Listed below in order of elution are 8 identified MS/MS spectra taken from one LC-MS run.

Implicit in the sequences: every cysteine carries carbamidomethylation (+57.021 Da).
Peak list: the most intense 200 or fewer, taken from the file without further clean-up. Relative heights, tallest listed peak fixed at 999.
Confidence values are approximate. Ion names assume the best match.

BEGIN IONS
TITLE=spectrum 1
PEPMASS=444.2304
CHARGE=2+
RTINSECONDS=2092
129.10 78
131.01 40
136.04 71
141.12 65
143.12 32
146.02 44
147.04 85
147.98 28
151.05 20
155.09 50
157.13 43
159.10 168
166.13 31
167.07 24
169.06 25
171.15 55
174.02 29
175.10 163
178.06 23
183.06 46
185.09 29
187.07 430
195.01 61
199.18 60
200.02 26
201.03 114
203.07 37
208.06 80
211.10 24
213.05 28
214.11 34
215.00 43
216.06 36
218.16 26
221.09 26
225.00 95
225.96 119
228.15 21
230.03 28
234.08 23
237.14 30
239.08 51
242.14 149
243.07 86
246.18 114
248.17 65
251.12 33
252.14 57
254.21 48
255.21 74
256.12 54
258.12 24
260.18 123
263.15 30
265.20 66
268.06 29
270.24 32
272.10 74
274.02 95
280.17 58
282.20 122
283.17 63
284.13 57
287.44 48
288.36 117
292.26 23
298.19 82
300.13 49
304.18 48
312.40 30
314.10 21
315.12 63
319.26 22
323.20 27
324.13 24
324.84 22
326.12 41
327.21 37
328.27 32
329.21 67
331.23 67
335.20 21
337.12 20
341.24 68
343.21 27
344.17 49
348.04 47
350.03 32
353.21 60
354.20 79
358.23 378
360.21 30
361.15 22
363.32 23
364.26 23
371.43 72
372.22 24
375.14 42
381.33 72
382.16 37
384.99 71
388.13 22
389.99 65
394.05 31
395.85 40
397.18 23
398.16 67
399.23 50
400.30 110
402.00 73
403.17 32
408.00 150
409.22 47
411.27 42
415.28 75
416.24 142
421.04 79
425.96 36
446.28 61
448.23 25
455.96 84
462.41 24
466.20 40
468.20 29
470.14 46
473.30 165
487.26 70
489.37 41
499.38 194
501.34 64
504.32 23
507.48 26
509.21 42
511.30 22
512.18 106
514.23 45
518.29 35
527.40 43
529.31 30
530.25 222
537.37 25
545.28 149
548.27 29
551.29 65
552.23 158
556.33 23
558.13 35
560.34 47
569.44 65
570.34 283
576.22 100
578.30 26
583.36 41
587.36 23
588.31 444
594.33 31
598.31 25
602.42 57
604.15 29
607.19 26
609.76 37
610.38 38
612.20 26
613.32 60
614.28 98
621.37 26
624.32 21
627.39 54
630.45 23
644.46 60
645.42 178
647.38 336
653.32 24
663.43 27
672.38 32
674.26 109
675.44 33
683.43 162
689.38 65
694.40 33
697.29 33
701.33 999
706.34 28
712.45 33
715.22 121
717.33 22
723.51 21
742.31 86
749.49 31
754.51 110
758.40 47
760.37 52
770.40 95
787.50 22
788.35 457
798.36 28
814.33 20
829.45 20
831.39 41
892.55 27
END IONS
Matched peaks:
147.04 y1
358.23 y3
473.30 y4
588.31 y5
701.33 y6
788.35 y7
187.07 b2
530.25 b5
770.40 y7-18
169.06 b2-18
282.20 b3-18
512.18 b5-18
159.10 a2
Top hit: VSIDDPNK
Estimated probability: 99%
Molecular formula: C37H62N10O15
Intensity explained: 26%
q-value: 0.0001

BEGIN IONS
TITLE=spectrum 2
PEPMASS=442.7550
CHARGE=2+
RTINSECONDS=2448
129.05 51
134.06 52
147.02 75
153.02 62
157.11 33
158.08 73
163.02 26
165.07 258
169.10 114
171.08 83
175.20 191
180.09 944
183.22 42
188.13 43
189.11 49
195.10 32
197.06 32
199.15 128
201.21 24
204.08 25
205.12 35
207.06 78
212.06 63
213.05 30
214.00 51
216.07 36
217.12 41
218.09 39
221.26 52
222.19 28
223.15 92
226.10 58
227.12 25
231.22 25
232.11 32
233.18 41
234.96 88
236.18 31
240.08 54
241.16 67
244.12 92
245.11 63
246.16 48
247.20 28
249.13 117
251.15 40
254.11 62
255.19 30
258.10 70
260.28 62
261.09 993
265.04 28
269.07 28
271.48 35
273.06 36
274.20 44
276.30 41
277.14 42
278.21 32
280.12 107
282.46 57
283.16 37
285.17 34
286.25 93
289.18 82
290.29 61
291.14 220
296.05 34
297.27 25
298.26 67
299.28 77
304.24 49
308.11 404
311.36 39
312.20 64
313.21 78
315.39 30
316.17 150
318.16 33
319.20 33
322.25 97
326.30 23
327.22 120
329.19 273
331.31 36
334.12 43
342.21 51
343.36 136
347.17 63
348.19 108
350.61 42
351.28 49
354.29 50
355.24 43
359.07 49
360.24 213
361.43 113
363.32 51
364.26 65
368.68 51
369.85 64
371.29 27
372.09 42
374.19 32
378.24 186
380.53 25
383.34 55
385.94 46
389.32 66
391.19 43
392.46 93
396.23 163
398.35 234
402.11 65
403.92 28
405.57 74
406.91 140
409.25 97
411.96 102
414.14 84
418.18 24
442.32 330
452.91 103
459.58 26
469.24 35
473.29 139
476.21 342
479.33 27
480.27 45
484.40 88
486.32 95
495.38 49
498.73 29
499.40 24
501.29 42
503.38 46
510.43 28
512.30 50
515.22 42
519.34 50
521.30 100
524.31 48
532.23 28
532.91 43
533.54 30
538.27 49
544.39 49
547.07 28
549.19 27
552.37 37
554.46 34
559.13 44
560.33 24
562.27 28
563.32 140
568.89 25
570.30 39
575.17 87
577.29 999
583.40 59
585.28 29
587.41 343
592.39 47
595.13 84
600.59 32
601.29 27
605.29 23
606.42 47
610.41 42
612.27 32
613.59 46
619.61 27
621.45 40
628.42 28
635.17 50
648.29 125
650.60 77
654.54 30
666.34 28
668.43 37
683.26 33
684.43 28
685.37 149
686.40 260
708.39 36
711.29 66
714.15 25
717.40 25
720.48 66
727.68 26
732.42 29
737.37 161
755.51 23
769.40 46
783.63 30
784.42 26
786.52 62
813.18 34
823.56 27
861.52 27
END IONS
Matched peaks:
175.20 y1
289.18 y2
360.24 y3
473.29 y4
587.41 y5
686.40 y6
392.46 y7^2
199.15 b2
298.26 b3
280.12 b3-18
171.08 a2
Top hit: TPVNLANR
Estimated probability: 90%
Molecular formula: C37H65N13O12
Intensity explained: 11%
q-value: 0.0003

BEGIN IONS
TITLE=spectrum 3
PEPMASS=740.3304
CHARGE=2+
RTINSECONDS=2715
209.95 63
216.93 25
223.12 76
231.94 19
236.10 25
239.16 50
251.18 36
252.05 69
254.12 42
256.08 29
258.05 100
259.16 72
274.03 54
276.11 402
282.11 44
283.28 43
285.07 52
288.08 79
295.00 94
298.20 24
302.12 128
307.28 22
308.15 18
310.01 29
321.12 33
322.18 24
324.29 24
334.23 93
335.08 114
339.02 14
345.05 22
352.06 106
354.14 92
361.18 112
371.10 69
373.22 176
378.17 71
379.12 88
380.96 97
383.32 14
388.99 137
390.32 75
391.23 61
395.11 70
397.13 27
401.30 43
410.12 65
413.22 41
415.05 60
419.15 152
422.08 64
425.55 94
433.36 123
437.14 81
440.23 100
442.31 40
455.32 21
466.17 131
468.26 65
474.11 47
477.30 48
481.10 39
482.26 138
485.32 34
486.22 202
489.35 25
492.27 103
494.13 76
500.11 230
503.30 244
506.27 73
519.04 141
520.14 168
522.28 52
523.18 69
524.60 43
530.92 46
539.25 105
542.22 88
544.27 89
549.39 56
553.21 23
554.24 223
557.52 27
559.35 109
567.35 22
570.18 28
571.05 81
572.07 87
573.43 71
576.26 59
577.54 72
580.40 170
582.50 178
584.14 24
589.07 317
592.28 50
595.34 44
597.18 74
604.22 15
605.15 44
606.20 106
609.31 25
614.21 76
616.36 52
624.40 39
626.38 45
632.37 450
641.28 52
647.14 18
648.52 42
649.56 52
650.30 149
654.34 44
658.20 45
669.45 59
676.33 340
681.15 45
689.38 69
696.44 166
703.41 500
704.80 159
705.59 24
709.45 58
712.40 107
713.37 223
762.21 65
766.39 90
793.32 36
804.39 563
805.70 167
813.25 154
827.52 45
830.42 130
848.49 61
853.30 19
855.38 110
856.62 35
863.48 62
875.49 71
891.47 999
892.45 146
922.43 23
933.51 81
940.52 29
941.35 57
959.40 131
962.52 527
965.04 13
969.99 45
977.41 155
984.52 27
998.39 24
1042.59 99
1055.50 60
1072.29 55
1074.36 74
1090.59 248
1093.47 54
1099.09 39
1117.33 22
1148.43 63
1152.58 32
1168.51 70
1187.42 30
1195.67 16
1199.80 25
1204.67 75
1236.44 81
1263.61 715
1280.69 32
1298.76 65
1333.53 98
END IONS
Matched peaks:
276.11 y2
390.32 y3
503.30 y4
632.37 y5
703.41 y6
804.39 y7
891.47 y8
962.52 y9
1263.61 y12
589.07 b6
676.33 b7
977.41 b10
1090.59 b11
1333.53 b13
373.22 y3-17
485.32 y4-18
256.08 b3-18
371.10 b4-18
500.11 b5-18
830.42 b9-18
959.40 b10-18
361.18 a4
892.45 y8 iso1
Top hit: SEGDEASTAELNEK
Estimated probability: 99%
Molecular formula: C58H94N16O29
Intensity explained: 40%
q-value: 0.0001

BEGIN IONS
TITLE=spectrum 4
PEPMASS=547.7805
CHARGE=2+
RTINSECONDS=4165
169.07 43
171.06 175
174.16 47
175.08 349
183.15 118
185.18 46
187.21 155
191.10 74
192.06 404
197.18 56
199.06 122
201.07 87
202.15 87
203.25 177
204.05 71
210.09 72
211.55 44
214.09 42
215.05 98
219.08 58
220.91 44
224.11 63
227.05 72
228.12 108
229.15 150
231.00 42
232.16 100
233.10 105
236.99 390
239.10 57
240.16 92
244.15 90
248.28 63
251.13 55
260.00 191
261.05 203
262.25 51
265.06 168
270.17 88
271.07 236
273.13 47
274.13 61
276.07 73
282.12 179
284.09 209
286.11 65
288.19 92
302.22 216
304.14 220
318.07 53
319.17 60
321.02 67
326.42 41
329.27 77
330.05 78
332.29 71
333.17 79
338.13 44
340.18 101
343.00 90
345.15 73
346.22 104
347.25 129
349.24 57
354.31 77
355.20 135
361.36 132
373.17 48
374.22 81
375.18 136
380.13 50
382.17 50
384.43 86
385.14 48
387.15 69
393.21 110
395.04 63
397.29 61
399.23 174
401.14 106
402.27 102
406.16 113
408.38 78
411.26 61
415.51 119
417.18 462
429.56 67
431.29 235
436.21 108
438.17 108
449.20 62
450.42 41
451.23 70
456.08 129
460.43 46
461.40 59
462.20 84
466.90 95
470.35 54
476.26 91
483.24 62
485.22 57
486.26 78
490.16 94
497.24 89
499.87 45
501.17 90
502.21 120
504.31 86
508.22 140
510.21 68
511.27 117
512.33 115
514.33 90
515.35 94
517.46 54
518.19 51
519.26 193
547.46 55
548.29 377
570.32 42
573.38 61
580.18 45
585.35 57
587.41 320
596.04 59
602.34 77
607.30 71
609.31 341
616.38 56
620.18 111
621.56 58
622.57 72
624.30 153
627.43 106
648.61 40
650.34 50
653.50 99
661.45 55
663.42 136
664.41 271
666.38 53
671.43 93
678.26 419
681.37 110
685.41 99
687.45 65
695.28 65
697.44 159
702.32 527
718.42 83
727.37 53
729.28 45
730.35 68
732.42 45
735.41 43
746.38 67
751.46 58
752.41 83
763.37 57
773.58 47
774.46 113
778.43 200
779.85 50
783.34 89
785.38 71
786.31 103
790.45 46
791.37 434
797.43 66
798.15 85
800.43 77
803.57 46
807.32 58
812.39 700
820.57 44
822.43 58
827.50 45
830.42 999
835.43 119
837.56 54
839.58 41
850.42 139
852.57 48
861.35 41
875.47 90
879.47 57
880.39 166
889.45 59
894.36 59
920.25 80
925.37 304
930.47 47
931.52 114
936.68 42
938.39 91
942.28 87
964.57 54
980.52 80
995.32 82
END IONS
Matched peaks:
175.08 y1
304.14 y2
417.18 y3
587.41 y5
702.32 y6
830.42 y7
931.52 y8
265.06 b2
393.21 b3
508.22 b4
678.26 b6
791.37 b7
399.23 y3-18
570.32 y5-17
375.18 b3-18
490.16 b4-18
236.99 a2
Top hit: YTQDGLLER
Estimated probability: 99%
Molecular formula: C47H75N13O17
Intensity explained: 23%
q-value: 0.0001

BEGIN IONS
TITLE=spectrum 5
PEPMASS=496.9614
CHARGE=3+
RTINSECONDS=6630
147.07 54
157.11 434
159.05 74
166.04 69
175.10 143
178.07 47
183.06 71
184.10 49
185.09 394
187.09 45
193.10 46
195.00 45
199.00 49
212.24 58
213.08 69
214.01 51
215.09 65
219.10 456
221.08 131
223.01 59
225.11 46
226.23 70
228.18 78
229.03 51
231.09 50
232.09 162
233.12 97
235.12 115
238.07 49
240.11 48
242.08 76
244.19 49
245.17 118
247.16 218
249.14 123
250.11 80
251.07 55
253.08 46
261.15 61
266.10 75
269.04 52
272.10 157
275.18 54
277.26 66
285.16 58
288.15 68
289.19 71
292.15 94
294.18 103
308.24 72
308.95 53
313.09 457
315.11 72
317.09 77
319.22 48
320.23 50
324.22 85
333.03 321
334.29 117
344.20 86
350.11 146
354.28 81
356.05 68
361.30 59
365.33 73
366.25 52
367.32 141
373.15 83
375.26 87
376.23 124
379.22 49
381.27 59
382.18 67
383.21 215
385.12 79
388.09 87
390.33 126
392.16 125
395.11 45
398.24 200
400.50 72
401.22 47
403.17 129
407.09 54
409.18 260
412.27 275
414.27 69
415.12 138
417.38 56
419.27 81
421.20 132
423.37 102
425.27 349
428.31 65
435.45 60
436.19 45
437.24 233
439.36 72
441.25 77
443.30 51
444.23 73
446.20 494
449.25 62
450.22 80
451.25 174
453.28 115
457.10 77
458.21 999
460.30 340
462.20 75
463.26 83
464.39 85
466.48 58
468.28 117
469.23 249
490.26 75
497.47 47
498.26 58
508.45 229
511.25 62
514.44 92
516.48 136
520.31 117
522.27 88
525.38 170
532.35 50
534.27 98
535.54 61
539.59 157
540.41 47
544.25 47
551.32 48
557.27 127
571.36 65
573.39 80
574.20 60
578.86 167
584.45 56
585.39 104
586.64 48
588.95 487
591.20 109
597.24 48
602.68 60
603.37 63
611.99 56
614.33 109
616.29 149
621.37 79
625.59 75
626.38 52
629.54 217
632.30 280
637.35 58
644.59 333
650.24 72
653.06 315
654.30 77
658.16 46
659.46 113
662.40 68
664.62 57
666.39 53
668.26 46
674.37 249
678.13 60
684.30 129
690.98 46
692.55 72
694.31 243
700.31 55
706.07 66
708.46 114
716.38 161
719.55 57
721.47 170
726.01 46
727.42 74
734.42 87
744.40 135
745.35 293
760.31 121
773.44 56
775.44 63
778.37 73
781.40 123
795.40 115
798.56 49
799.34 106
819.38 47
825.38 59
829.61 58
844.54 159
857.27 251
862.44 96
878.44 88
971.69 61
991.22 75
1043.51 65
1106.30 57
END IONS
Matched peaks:
175.10 y1
458.21 y4
571.36 y5
708.46 y6
588.95 y10^2
653.06 y11^2
185.09 b2
313.09 b3
412.27 b4
525.38 b5
781.40 b7
516.48 b9^2
157.11 a2
285.16 a3
Top hit: ALQVLQQHIPSVR
Estimated probability: 99%
Molecular formula: C66H113N21O18
Intensity explained: 18%
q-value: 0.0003

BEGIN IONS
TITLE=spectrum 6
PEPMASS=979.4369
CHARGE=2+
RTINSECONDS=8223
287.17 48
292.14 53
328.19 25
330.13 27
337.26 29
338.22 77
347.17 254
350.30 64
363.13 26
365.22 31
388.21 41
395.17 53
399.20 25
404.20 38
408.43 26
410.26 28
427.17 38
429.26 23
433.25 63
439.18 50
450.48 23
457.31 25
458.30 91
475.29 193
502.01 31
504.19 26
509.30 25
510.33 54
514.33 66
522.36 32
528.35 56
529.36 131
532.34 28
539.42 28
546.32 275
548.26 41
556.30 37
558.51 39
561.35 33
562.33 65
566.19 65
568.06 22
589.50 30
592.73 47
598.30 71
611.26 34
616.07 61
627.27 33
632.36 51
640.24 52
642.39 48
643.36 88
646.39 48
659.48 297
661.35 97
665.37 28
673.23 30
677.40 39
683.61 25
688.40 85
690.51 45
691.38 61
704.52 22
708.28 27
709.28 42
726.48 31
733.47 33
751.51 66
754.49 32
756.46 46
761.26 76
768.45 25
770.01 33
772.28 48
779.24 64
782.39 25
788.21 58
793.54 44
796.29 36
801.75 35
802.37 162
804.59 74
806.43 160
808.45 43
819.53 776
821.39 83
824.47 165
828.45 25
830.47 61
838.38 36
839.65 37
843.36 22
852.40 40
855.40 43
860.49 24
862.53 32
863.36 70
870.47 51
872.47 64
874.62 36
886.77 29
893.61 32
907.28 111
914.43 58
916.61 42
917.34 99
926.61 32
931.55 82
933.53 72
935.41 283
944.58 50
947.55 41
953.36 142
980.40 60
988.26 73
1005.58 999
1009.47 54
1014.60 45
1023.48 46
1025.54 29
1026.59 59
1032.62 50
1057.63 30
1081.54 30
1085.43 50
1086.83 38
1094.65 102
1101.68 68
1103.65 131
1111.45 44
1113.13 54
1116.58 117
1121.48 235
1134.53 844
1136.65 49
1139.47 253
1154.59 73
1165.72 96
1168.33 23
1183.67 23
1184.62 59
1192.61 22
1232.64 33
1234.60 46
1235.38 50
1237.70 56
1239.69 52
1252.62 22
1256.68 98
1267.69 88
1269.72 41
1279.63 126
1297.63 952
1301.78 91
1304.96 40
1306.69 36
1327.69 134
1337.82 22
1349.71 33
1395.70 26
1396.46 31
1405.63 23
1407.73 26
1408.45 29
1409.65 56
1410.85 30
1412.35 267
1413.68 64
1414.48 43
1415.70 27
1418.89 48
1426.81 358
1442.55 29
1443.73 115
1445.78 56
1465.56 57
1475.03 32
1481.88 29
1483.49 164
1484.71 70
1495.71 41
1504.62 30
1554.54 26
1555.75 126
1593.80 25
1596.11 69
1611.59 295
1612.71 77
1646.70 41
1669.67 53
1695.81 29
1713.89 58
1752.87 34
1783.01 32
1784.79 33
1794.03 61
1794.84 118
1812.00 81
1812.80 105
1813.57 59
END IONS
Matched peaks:
347.17 y3
475.29 y4
546.32 y5
659.48 y6
819.53 y7
1005.58 y8
1134.53 y9
1297.63 y10
1426.81 y11
1555.75 y12
661.35 b6
824.47 b7
953.36 b8
1139.47 b9
1483.49 b12
1611.59 b13
457.31 y4-18
458.30 y4-17
528.35 y5-18
529.36 y5-17
642.39 y6-17
802.37 y7-17
1116.58 y9-18
1279.63 y10-18
1409.65 y11-17
643.36 b6-18
806.43 b7-18
935.41 b8-18
1121.48 b9-18
1465.56 b12-18
504.19 a5
796.29 a7
1612.71 b13 iso1
Top hit: GETDEEYEWCIAQTVK
Estimated probability: 99%
Molecular formula: C84H124N20O32S
Intensity explained: 49%
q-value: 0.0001

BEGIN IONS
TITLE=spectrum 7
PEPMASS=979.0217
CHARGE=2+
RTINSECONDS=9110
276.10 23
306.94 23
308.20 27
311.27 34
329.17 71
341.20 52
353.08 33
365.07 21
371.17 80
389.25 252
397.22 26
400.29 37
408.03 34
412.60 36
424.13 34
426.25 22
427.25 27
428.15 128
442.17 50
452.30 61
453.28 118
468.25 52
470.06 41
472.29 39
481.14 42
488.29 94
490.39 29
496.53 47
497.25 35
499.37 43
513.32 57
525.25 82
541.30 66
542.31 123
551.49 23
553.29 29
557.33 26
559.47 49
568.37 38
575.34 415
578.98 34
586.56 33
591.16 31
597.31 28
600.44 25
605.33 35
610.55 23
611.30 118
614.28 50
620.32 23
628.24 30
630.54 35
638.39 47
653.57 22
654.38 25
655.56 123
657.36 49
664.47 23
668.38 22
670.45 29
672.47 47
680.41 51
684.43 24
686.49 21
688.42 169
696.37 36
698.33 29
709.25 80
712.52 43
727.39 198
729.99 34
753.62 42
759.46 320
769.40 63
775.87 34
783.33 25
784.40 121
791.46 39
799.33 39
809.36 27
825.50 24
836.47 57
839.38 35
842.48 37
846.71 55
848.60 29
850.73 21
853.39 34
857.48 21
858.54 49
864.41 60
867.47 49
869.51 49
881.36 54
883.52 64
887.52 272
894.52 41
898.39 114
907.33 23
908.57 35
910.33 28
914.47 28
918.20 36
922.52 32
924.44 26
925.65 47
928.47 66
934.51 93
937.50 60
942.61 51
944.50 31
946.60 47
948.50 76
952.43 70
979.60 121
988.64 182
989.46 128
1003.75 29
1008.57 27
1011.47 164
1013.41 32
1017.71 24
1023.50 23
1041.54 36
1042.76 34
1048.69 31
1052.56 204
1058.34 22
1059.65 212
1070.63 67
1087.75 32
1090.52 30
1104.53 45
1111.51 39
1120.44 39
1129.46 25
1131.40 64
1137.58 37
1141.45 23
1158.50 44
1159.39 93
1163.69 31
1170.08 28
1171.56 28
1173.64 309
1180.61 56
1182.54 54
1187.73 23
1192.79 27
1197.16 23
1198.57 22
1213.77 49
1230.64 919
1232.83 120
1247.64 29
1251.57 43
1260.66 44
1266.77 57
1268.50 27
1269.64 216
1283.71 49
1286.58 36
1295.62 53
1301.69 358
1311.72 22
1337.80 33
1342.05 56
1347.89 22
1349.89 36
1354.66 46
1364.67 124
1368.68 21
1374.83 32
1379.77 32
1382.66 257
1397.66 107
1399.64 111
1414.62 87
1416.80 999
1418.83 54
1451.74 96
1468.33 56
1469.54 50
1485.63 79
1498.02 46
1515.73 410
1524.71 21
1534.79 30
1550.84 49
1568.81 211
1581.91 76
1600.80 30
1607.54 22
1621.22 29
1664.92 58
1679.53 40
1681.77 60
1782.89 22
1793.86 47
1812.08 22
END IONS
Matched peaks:
276.10 y2
389.25 y3
488.29 y4
575.34 y5
688.42 y6
759.46 y7
887.52 y8
988.64 y9
1059.65 y10
1173.64 y11
1230.64 y12
1301.69 y13
1416.80 y14
1515.73 y15
371.17 b4
442.17 b5
541.30 b6
727.39 b8
784.40 b9
898.39 b10
1198.57 b13
1269.64 b14
1382.66 b15
1568.81 b17
557.33 y5-18
670.45 y6-18
869.51 y8-18
1283.71 y13-18
1399.64 y14-17
638.39 b7-18
881.36 b10-17
952.43 b11-17
1052.56 b12-18
1180.61 b13-18
1251.57 b14-18
1364.67 b15-18
1451.74 b16-18
1550.84 b17-18
1793.86 b19-17
513.32 a6
709.25 b8-18 or y14^2
989.46 y9 iso1
Top hit: IADAAVDAGNATQALSVLEK
Estimated probability: 99%
Molecular formula: C83H141N23O31
Intensity explained: 52%
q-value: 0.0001

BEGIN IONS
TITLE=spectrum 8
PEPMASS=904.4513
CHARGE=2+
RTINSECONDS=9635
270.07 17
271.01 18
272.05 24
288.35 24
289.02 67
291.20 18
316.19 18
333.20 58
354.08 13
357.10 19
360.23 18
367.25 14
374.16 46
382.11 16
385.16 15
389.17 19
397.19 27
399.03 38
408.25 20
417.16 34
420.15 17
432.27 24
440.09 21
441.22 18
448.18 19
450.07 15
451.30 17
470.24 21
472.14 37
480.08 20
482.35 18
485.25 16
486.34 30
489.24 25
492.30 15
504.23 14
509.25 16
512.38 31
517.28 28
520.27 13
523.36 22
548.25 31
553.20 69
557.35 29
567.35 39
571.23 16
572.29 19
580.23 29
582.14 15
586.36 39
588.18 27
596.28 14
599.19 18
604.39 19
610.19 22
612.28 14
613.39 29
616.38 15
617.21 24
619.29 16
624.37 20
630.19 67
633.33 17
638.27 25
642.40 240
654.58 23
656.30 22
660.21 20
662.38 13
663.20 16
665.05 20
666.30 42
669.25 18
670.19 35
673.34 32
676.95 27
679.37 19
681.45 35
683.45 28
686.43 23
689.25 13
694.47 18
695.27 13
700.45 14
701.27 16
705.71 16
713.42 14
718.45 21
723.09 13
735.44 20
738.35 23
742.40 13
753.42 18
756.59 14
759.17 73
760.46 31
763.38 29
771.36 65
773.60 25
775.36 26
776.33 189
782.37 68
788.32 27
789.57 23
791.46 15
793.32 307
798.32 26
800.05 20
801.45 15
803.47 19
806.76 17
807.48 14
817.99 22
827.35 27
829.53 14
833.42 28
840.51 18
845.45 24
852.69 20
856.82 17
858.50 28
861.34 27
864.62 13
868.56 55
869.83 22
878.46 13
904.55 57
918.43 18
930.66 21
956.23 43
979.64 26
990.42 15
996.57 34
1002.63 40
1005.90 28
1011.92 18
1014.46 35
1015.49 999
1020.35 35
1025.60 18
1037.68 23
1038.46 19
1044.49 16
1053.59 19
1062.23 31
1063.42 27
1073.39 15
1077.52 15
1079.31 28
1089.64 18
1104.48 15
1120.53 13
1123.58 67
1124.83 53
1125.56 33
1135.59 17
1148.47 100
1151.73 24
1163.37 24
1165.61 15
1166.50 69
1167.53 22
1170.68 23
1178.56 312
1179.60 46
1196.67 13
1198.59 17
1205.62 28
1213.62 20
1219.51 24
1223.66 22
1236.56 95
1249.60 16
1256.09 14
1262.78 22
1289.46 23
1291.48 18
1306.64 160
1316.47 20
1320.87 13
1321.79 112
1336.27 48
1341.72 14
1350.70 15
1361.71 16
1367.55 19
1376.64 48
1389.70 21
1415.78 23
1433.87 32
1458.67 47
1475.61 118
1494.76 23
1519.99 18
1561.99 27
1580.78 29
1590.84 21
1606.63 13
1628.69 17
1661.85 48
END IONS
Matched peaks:
333.20 y2
432.27 y3
642.40 y5
771.36 y6
1015.49 y8
1178.56 y9
1306.64 y10
374.16 b3
630.19 b5
793.32 b6
1166.50 b9
1376.64 b11
1475.61 b12
1661.85 b13
624.37 y5-18
775.36 b6-18
776.33 b6-17
1020.35 b8-17
1148.47 b9-18
1458.67 b12-17
1167.53 b9 iso1
1179.60 y9 iso1
Top hit: NVCQQYPFEPLVWK
Estimated probability: 99%
Molecular formula: C85H122N20O22S
Intensity explained: 41%
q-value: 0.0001

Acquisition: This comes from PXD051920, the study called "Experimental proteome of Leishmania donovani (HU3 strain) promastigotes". organism=Leishmania donovani. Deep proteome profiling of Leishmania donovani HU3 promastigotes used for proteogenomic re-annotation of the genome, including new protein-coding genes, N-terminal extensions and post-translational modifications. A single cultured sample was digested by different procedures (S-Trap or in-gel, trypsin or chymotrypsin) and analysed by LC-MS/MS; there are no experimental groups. Sample details: strain: HU3; material: promastigote cells; time: mid-logarithmic growth phase; medium: RPMI with 10% fetal bovine serum and hemin. Digest: trypsin. The instrument was LTQ Orbitrap Velos. Fragment tolerance: 0.5 m/z.